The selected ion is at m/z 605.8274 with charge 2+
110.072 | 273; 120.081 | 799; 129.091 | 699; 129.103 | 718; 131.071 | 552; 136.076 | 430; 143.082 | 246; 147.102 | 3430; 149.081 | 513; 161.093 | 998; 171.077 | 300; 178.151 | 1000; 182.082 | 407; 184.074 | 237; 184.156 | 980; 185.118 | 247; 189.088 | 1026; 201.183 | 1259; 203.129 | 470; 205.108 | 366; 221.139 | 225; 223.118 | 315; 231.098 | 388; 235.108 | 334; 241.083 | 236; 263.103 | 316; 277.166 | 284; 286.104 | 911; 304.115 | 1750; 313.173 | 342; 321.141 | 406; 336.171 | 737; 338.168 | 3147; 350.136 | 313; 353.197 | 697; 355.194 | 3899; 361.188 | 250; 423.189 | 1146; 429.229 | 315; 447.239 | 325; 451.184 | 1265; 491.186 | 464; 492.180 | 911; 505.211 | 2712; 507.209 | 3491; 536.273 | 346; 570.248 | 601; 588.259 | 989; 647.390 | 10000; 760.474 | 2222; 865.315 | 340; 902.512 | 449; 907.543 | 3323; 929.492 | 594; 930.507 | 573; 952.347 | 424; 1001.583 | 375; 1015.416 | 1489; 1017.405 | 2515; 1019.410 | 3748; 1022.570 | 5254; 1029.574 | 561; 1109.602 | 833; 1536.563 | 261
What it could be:
1. TSDFIPRLVY - 99%
Modified residues: none
Molecular formula: C57H87N13O16
Mass error: +0.7 ppm
Annotated peaks: y5 (647.390); y8 (1022.570); y7 (907.543); y6 (760.474); b3 (304.115); b4 (451.184); a4 (423.189); b2 (189.088); a2 (161.093); b3-H2O (286.104); y9 (1109.602); F immonium (120.081); b8 (930.507); b9 (1029.574); a8 (902.512); Y immonium (136.076); y1 (182.082); a9 (1001.583); DF-CO internal (235.108); DF internal (263.103); SDF internal (350.136); b2-H2O (171.077)

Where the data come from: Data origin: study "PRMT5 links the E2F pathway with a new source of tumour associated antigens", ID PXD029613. Sample organism: Homo sapiens. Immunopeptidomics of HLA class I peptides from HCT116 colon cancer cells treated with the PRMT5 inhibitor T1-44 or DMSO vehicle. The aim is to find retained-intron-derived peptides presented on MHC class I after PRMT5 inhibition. Sample details: strain: HCT116; material: colon cancer cells. No protease digestion was performed before the peptides were measured. Which instrument? Orbitrap Fusion Lumos.